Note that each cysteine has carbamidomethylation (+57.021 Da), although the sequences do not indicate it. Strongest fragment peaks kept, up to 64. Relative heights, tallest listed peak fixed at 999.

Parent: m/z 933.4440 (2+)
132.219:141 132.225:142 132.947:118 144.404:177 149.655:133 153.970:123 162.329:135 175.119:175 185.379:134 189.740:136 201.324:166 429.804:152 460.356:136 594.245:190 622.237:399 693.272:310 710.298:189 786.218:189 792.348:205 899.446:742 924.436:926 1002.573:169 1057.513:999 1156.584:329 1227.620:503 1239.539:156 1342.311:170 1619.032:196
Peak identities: 1057.513 is y10, 924.436 is prec-H2O^2, 899.446 is y8, 1227.620 is y12, 622.237 is b6-NH3, 1156.584 is y11, 693.272 is b7-NH3, 792.348 is b8-NH3, 710.298 is b7, 175.119 is y1
Suggested sequence: QVGCGHAVSAPTNAHFGR - 0.90
PTMs: only the fixed ones
Theoretical neutral mass: 1864.8751 Da
Mass error: -0.9 ppm
Backbone bonds with an ion: 5 of 17
Protein match: Soluble scavenger receptor cysteine-rich domain-containing protein SSC5D (LOC115573554, A0A671VSY4)
Position in protein: 886-903
Taxon: Sparus aurata

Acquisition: Sampled organism(s): Sparus aurata. Digestion of the proteins employed trypsin. Data were collected on Q Exactive.